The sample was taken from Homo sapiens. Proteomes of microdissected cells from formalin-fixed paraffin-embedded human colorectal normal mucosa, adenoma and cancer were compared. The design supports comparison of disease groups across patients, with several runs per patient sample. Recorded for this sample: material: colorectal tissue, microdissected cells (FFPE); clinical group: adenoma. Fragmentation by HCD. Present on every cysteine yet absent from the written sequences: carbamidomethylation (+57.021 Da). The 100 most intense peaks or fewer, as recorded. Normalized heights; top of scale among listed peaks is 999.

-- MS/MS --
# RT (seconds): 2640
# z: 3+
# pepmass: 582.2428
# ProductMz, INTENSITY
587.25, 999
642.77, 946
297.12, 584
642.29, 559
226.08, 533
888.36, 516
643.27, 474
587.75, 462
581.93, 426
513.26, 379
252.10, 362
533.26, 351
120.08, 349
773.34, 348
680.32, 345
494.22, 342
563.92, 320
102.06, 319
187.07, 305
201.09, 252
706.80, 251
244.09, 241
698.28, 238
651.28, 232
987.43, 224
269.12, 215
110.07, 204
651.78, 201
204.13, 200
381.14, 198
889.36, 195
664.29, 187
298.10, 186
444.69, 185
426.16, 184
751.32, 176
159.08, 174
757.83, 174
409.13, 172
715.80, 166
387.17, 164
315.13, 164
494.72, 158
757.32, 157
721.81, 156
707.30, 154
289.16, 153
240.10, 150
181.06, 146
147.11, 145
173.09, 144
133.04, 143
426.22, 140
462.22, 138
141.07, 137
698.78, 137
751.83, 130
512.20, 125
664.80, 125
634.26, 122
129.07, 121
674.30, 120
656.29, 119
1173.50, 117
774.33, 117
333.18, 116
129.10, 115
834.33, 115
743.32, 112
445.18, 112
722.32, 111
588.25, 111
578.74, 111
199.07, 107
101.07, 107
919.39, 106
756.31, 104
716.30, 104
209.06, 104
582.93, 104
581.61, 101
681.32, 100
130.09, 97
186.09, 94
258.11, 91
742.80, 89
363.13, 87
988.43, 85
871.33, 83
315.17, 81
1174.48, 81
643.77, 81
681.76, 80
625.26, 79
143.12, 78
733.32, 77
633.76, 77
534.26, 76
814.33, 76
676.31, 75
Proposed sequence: ENAEQGEVDMESHRN, secure, 99%
PTMs: none | Molecular formula: C67H105N23O30S | Matched intensity: 57% | Organism: Homo sapiens | Order not fixed by the main ion series: E1-N2, G6-E7, M10-E11, R14-N15
Annotated peaks: 101.07: imm Q, 102.06: a1, 110.07: imm H, 159.08: internal GE-CO, 173.09: internal AE-CO, 186.09: internal NA, 187.07: internal GE, 201.09: internal AE, 226.08: b2-H2O, 240.10: internal EQ-H2O, 244.09: b2, 258.11: internal EQ, 289.16: y2, 297.12: b3-H2O, 298.10: b3-NH3, 315.13: b3, 387.17: y6++, 426.16: b4-H2O, 426.22: y3, 444.69: y7++, 445.18: y7++ iso1, 494.22: y8++, 494.72: y8++ iso1, 513.26: y4, 578.74: y10-NH3++, 587.25: y10++, 587.75: y10++ iso1, 625.26: y5-NH3, 642.77: y11-NH3++, 643.27: y11-NH3++ iso1, 651.28: y11++, 651.78: y11++ iso1, 706.80: y12-H2O++, 707.30: y12-H2O++ iso1, 715.80: y12++, 716.30: y12++ iso1, 742.80: y13-NH3++, 751.32: y13++, 756.31: y6-NH3, 773.34: y6, 871.33: y7-NH3, 888.36: y7, 889.36: y7 iso1, 987.43: y8, 988.43: y8 iso1, 1173.50: y10